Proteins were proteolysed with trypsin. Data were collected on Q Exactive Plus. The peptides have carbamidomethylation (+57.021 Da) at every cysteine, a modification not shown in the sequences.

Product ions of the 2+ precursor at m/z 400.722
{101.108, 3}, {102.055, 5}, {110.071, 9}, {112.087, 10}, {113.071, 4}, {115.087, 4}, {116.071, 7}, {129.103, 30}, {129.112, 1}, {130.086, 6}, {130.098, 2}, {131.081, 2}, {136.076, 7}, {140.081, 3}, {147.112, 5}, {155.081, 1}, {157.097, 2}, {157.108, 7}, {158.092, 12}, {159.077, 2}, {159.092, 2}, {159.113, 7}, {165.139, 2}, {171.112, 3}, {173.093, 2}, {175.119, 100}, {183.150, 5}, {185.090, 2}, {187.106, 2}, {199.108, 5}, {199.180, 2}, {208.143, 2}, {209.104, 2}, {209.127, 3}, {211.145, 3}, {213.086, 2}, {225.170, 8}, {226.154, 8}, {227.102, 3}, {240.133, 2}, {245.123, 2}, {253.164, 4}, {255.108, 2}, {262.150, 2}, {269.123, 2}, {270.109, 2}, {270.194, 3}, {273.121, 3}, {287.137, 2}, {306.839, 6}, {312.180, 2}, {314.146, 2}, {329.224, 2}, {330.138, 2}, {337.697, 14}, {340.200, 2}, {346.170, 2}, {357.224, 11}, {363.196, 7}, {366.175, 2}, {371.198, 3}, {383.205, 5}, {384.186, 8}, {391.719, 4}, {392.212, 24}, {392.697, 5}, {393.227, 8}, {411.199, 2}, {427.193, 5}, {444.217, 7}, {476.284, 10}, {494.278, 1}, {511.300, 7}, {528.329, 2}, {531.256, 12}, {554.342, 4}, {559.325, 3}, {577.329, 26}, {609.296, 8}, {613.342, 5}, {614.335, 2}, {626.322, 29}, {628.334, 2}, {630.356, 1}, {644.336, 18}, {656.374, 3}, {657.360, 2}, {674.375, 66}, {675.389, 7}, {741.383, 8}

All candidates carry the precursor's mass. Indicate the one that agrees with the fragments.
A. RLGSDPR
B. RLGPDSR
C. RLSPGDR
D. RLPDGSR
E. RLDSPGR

C fits best.

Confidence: very strong, 99%
Assigned peaks:
R-NH3 immonium: 112.09
a1+: 129.11
y1-H2O+: 157.11
y1-NH3+: 158.09
y1+: 175.12
b2-NH3+: 253.16
internal-PGD: 270.11
b2+: 270.19
y2-NH3+: 273.12
a3+: 329.22
y3-NH3+: 330.14
b3-NH3+: 340.20
b3+: 357.22
precursor-H2O++: 391.72
precursor-NH3++: 392.21
y4-NH3+: 427.19
y4+: 444.22
b5-NH3+: 494.28
b5+: 511.30
y5+: 531.26
b6-NH3+: 609.30
b6+: 626.32
y6+: 644.34